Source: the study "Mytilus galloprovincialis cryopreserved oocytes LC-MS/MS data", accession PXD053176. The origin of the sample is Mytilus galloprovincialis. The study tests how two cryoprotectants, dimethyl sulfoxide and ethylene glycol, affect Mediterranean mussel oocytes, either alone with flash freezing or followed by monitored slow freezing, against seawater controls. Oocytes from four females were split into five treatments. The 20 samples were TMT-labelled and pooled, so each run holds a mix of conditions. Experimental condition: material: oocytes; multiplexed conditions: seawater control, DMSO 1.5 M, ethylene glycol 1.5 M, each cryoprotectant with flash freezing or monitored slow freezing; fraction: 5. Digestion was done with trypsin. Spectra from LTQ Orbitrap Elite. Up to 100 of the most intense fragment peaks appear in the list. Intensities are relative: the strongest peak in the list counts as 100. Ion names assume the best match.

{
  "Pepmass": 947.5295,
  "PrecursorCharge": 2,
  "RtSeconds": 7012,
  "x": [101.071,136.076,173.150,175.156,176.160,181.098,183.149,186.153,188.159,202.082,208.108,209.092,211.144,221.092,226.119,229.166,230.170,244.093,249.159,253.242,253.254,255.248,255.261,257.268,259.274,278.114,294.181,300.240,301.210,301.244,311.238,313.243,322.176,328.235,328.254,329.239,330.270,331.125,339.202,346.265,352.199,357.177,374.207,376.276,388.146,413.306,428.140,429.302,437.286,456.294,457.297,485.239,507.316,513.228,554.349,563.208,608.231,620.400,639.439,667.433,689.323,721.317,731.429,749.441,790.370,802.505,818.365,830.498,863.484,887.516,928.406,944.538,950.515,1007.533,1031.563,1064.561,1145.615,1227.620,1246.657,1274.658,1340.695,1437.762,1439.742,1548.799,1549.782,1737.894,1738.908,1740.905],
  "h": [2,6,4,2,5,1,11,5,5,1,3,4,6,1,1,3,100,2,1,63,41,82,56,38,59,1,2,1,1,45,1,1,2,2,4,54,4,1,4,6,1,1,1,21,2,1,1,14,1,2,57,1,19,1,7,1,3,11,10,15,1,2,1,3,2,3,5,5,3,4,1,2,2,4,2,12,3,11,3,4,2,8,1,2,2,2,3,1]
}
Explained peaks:
101.071 immonium Q
136.076 immonium Y
202.082 int. GGS
230.170 tag ion
278.114 int. YGG
301.244 a1+
329.239 b1+
331.125 int. SNE
339.202 int. QPI
357.177 int. NEI
374.207 int. PIY
376.276 y1+
388.146 int. GSNE
429.302 a2+
457.297 b2+
507.316 y2+
554.349 b3+
620.400 y3+
639.439 a4+
667.433 b4+
731.429 y4-H2O+
749.441 y4+
802.505 a5+
830.498 b5+
863.484 y5+
887.516 b6+
944.538 b7+
950.515 y6+
1007.533 y7+
1031.563 b8+
1064.561 y8+
1145.615 b9+
1227.620 y9+
1246.657 a10+
1274.658 b10+
1340.695 y10+
1437.762 y11+
1548.799 y12-NH3+
Candidate peptides:
1) (tmt)-VQPIYGGSNEIMK(tmt)	very strong
Modifications: a TMT 6/10/11-plex tag on the N-terminus and a TMT 6/10/11-plex tag on K13; Theoretical neutral mass: 1893.0436 Da; Cleavages seen: 12 of 12; Protein: Long-chain-acyl-CoA dehydrogenase (MGAL_10B011038, A0A8B6FHR5); Residues: 473-485; Organism: Mytilus galloprovincialis; Measured neutral mass: 1893.044 Da; Order not fixed by the main ion series: none